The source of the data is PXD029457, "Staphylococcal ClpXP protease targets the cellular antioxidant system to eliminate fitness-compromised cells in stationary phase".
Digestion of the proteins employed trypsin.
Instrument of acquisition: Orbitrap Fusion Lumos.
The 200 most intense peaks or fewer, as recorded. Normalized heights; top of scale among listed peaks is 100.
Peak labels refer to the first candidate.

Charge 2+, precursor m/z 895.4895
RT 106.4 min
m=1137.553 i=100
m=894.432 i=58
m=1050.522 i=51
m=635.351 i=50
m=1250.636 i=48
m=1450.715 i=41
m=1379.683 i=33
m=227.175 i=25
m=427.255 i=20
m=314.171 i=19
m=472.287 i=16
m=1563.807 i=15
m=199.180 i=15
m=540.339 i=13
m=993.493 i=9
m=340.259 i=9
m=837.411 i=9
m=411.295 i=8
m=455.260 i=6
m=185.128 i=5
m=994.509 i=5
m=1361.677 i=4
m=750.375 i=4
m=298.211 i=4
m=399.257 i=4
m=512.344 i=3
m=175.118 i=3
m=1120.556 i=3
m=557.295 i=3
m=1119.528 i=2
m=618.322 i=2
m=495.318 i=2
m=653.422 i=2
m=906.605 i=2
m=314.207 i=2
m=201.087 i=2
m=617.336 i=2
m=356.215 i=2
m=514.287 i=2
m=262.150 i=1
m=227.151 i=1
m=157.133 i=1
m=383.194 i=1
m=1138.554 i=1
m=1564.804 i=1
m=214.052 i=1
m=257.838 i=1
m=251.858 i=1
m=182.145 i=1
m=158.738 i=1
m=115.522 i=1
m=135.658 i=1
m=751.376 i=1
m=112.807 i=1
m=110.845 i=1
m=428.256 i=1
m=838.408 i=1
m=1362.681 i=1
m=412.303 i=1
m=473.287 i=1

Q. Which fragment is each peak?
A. 175.118 [y_1 +R], 262.150 [y_2 +S], 472.287 [y_4 +PL], 635.351 [y_5 +Y], 750.375 [y_6 +D], 837.411 [y_7 +S], 993.493 [y_9 +VG], 1050.522 [y_10 +G], 1137.553 [y_11 +S], 1250.636 [y_12 +I], 1379.683 [y_13 +E], 1450.715 [y_14 +A], 1563.807 [y_15 +I], 227.175 [b_2 +LI], 340.259 [b_3 +I], 411.295 [b_4 +A], 540.339 [b_5 +E], 653.422 [b_6 +I], 455.260 [y_4-NH3], 617.336 [y_5-H2O], 618.322 [y_5-NH3], 1361.677 [y_13-H2O], 199.180 [a_2], 512.344 [a_5], 157.133 [internal IA-CO], 185.128 [internal IA], 201.087 [internal AE], 298.211 [internal IIA], 314.171 [internal IAE], 427.255 [internal IIAE], 428.256 [internal IIAE M+1], 473.287 [y_4 M+1], 751.376 [y_6 M+1], 838.408 [y_7 M+1], 1138.554 [y_11 M+1], 1362.681 [y_13-H2O M+1], 1564.804 [y_15 M+1]

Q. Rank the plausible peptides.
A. LIIAEISGVGSDYPLSR
Match confidence: 0.99

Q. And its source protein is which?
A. Aldehyde-alcohol dehydrogenase (CV021_03910, A0A6B5F4X1), residues 332 to 348; number of other genes with the same peptide: 4.